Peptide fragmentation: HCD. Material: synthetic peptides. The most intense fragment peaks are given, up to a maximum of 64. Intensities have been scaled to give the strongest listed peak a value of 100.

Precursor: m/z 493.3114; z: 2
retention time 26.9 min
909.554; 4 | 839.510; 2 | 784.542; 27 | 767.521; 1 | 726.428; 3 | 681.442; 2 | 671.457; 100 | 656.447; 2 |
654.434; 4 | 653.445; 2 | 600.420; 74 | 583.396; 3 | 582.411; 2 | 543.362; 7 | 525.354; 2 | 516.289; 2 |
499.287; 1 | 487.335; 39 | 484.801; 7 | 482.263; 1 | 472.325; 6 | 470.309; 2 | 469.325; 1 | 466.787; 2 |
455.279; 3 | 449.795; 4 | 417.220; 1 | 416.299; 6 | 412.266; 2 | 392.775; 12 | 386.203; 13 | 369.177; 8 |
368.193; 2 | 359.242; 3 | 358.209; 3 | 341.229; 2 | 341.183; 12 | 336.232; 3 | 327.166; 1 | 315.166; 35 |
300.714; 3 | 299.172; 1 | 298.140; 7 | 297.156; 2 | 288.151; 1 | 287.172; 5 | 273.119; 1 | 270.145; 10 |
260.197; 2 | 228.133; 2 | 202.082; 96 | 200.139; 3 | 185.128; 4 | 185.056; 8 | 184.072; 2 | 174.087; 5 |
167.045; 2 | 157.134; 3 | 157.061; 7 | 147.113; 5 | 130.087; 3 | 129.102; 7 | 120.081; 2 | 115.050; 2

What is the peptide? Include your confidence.
SNLAIARLK (confidence 0.99)

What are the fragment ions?
129.102	y1-H2O
130.087	y1-NH3
147.113	y1
157.134	int(LA-CO)
174.087	a2
184.072	b2-H2O
185.056	b2-NH3
185.128	int(LA)
200.139	int(NL-CO)
202.082	b2
228.133	int(NL)
260.197	y2
287.172	a3
297.156	b3-H2O
298.140	b3-NH3
299.172	int(NLA)
300.714	y5++
315.166	b3
336.232	y6++
341.229	int(IAR)
358.209	a4
368.193	b4-H2O
369.177	b4-NH3
386.203	b4
392.775	y7++
412.266	int(AIAR)
416.299	y3
449.795	y8++
469.325	y4-H2O
470.309	y4-NH3
482.263	b5-NH3
484.801	p-NH3++
487.335	y4
499.287	b5
583.396	y5-NH3
600.420	y5
654.434	y6-NH3
671.457	y6
726.428	b7
767.521	y7-NH3
784.542	y7
839.510	b8

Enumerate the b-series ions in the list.
b2, b3, b4, b5, b7 and b8.

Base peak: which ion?
The ion y6 accounts for m/z 671.457: the last 6 residues (AIARLK), charge 1+.

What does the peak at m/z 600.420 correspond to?
The ion at m/z 600.420 is y5, corresponding to the last 5 residues (IARLK), charge 1+.

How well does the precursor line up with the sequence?
The m/z should be 493.3113 in theory, so the error is +0.2 ppm.